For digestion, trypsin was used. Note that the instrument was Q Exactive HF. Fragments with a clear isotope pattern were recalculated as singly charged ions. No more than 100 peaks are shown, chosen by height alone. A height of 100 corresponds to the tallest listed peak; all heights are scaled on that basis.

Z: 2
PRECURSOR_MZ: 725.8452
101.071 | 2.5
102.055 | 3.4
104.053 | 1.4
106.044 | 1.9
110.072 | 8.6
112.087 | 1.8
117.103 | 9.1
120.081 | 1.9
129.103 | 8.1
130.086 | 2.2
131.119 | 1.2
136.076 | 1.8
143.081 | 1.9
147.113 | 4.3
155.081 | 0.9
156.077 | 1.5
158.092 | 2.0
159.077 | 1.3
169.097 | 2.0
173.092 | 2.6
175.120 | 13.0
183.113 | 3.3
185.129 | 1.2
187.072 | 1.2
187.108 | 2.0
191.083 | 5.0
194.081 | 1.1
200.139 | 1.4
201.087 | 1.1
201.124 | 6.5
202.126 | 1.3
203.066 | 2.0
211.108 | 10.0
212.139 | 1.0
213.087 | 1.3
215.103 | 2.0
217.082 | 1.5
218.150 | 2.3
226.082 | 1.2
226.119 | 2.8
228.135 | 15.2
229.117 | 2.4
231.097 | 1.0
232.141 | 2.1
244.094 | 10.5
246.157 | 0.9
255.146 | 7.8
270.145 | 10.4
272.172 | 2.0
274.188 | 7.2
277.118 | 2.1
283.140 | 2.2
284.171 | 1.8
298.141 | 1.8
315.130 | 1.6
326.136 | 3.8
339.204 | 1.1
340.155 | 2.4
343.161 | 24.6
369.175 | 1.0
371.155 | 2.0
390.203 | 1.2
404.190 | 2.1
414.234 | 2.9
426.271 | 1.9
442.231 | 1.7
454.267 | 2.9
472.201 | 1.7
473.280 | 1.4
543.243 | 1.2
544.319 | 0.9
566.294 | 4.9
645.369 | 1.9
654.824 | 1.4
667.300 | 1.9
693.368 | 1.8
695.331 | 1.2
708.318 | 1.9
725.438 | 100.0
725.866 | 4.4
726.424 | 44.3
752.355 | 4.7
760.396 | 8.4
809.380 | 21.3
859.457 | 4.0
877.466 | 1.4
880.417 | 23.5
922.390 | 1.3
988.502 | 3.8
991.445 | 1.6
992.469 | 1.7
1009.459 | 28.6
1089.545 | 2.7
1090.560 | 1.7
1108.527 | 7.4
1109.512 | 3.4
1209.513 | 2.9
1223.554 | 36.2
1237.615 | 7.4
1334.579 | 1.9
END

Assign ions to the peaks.
1223.554: y11
1009.459: y9
343.161: b3
880.417: y8
809.380: y7
228.135: b2
175.120: y1
244.094: QD internal
211.108: b2-NH3
1108.527: y10
274.188: y2
201.124: VE-CO internal
566.294: y4
752.355: y6
326.136: b3-NH3
102.055: immonium E
414.234: a4
173.092: EA-CO internal
101.071: immonium Q
229.117: VE internal
158.092: y1-NH3
187.108: DV-CO internal
215.103: DV internal
667.300: y12-H2O²⁺
1334.579: y12-NH3
112.087: immonium R-NH3
136.076: immonium Y
472.201: QDVE internal
442.231: b4
315.130: EAGG internal
991.445: y9-H2O
200.139: a2
159.077: GE-CO internal
202.126: VE-CO internal isotope
187.072: GE internal
695.331: y5
201.087: EA internal

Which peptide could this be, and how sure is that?
1. VQDVEAGGEYEVR - 99%

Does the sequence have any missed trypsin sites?
Count: 0.

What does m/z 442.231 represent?
m/z 442.231 corresponds to b4, i.e. the first 4 residues (VQDV), charge 1+.

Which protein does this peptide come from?
Glycerol-3-phosphate dehydrogenase (glpD1, A0ABY3Z5Z3), residues 216 to 228.